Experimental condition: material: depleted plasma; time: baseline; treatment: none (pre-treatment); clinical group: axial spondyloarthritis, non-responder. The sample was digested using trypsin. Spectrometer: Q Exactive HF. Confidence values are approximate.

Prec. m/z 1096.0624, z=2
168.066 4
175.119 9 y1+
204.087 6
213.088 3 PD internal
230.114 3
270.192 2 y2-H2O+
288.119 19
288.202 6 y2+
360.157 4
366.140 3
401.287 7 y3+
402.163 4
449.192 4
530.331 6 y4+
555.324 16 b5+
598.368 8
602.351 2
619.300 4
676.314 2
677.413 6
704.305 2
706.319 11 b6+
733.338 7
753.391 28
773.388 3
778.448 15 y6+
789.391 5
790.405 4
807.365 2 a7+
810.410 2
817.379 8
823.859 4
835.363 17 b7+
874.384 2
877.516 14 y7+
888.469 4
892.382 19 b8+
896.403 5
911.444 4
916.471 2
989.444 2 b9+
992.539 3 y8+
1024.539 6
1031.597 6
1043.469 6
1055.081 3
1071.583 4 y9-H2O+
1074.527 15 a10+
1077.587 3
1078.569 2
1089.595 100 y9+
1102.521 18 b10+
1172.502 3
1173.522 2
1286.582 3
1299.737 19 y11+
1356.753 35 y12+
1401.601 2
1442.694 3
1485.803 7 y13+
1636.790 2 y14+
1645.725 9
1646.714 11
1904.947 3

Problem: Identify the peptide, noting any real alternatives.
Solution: DAVLRC[Trioxidation]EGPIPDVTFELLR
ID confidence: very likely

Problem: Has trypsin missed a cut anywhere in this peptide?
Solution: The count is 1, after R5.

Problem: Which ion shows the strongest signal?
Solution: The signal at m/z 1089.595 is annotated y9+: the last 9 residues (PDVTFELLR), charge 1+.